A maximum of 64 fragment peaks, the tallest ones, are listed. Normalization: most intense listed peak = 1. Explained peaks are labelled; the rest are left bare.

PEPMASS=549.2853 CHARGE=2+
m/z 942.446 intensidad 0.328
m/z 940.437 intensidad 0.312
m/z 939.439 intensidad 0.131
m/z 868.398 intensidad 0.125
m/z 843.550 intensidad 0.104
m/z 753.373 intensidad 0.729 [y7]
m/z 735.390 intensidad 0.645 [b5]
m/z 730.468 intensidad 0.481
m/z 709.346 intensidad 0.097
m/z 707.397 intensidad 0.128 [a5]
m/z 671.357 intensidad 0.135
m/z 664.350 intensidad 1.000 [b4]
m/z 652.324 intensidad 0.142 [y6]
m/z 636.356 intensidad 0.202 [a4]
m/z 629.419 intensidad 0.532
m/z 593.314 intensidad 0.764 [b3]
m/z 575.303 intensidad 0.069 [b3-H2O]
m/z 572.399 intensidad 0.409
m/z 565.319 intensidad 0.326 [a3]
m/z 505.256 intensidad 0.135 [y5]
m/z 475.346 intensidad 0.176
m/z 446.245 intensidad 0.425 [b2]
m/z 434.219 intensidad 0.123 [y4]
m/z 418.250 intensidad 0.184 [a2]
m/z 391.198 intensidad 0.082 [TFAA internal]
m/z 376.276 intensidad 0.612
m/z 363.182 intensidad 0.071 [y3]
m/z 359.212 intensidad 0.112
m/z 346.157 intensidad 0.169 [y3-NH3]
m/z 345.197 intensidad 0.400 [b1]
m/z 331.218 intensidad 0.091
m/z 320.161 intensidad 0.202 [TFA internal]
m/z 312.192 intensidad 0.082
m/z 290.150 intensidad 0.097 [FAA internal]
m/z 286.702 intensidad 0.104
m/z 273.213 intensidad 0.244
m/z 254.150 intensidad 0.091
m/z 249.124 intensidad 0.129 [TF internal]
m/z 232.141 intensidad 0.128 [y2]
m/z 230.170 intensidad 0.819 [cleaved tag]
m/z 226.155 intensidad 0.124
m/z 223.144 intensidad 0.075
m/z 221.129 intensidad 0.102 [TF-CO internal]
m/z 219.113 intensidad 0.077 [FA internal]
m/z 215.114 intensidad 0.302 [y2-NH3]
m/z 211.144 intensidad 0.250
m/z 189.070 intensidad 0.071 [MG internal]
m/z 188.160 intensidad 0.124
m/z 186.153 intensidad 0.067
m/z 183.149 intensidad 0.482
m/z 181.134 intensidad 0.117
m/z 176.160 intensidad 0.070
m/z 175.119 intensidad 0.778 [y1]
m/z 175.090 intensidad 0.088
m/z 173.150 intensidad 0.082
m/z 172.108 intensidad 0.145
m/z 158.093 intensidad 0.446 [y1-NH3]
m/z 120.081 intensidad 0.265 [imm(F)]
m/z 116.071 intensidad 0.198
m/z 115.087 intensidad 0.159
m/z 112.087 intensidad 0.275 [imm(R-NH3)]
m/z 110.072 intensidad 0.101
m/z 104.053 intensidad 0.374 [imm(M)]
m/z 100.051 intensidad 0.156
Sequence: [TMT6plex]-DTFAAMGR (prob. 99%)
Mods: a TMT 6/10/11-plex tag on the N-terminus
Formula: C44[13C]4H77N12[15N]O14S
Calculated monoisotopic mass: 1096.5538 Da
Precursor error: +2.0 ppm

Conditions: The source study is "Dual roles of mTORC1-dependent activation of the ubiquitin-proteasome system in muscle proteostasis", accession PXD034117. Material from Mus musculus was analysed. Sample conditions: material: skeletal muscle. Peptides were generated by digestion with trypsin. Instrument used: Q Exactive HF.